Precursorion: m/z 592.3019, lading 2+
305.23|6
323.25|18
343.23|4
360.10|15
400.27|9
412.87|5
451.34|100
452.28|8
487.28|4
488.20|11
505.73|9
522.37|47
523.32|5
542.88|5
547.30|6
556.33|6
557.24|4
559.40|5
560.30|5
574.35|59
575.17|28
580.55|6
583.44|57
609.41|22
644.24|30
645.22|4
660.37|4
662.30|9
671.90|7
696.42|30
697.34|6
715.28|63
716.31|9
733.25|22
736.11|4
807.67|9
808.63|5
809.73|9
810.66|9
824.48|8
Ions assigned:
- 451.34: y1 +K[+304.2071]
- 522.37: y2 +A
- 609.41: y3 +S
- 696.42: y4 +S
- 824.48: y5 +Q
- 412.87: y5²⁺
- 505.73: y7²⁺ +DA
- 360.10: b3 +[+42.0106]-MDA
- 488.20: b4 +Q
- 662.30: b6 +SS
- 733.25: b7 +A
- 644.24: b6-H2O
- 715.28: b7-H2O
- 547.30: a5
- 583.44: parent-H2O²⁺
- 452.28: y1+i
- 523.32: y2+i
- 697.34: y4+i
- 716.31: b7-H2O+i
Possible sequences: {"[+42.0106]-MDAQSSAK[+304.2071]": "very strong, 99%"}
Elemental formula: C42[13C]7H83N11[15N]2O18S
Precursor error: +1.5 ppm
Share of listed intensity explained: 69%
Bonds covered: 6 of 7
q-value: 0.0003
Source protein: Choline-phosphate cytidylyltransferase A (Pcyt1a, P19836)
Position in protein: 1-8
Taxon: Rattus norvegicus
Observed mass: 1182.589 Da

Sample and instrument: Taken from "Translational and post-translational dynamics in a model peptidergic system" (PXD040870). Source organism: Rattus norvegicus. The digesting enzyme was trypsin. Data were collected with CID fragmentation on Orbitrap Fusion Lumos. MS2 resolution: low (0.5 m/z tolerance).